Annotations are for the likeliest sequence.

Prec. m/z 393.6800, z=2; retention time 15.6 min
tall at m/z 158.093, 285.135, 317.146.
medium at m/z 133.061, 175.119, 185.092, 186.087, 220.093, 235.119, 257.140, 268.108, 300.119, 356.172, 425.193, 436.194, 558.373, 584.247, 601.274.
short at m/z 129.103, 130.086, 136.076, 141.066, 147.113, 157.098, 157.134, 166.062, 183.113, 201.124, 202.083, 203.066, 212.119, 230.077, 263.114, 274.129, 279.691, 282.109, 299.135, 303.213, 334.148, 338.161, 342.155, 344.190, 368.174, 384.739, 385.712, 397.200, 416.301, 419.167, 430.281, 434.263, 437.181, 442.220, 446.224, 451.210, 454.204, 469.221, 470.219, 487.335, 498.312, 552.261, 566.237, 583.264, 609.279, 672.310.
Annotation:
317.15: y3
158.09: a2
285.14: internal-FH
185.09: internal-PS
601.27: y5
220.09: y2
133.06: y1
356.17: internal-AFH
257.14: internal-FH-CO
235.12: internal-HP
186.09: b2
584.25: y5-NH3
436.19: y4-H2O
300.12: y3-NH3
157.10: internal-PS-CO
299.14: y3-H2O
454.20: y4
672.31: y6
203.07: y2-NH3
470.22: b4
437.18: y4-NH3
442.22: a4
583.26: y5-H2O
469.22: internal-FHPS
202.08: y2-H2O
First choice: [+57.0215]-GAFHPSN 0.90
Formula: C34H47N11O11 | Monoisotopic mass: 785.3457 Da | Matched intensity: 72% | Bond coverage: 6 of 6

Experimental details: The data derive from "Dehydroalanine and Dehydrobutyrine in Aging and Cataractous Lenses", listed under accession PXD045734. The sample was obtained from Homo sapiens. Sample details: material: lens fiber cells; extract: urea-insoluble fraction. The proteins had been digested by trypsin. Instrument and fragmentation method: Q Exactive, HCD.